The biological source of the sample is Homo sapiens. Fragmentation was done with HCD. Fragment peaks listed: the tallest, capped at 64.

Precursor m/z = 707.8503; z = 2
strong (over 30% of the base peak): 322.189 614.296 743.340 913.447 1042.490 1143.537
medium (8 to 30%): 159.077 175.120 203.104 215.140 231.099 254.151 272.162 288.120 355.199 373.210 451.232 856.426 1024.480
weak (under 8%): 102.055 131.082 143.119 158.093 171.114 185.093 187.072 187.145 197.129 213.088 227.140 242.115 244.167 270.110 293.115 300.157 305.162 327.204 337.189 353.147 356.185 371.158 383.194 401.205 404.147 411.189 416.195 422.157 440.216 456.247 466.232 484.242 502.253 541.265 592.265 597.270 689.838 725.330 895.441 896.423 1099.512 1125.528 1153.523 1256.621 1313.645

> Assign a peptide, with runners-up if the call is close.
TGLTEGLEYEFR - confident, 99%

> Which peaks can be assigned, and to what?
102.055 -> imm. E, 131.082 -> a2, 143.119 -> internal-GL-CO, 158.093 -> y1-NH3, 159.077 -> b2, 171.114 -> internal-GL, 175.120 -> y1, 187.072 -> internal-EG, 187.145 -> internal-LT-CO, 197.129 -> internal-LT-H2O, 203.104 -> internal-TE-CO, 213.088 -> internal-TE-H2O, 215.140 -> internal-LT, 231.099 -> internal-TE, 244.167 -> a3, 254.151 -> b3-H2O, 270.110 -> internal-TEG-H2O, 272.162 -> b3, 288.120 -> internal-TEG, 293.115 -> internal-EY, 300.157 -> internal-EGL, 305.162 -> y2-NH3, 322.189 -> y2, 355.199 -> b4-H2O, 373.210 -> b4, 401.205 -> internal-GLTE, 404.147 -> internal-EYE-H2O, 422.157 -> internal-EYE, 451.232 -> y3, 484.242 -> b5-H2O, 502.253 -> b5, 541.265 -> b6-H2O, 597.270 -> y4-NH3, 614.296 -> y4, 725.330 -> y5-H2O, 743.340 -> y5, 856.426 -> y6, 895.441 -> y7-H2O, 896.423 -> y7-NH3, 913.447 -> y7, 1024.480 -> y8-H2O, 1042.490 -> y8, 1125.528 -> y9-H2O, 1143.537 -> y9, 1256.621 -> y10, 1313.645 -> y11

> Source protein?
Titin (TTN, Q8WZ42), residues 21165 to 21176.

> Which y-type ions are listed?
y1, y2, y3, y4, y5, y6, y7, y8, y9, y10 and y11.

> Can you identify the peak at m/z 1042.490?
Ion: y8. m/z: 1042.490. Corresponds to the last 8 residues (EGLEYEFR), charge 1+.

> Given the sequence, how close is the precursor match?
theoretical_mz=707.8461; error=+6.0 ppm.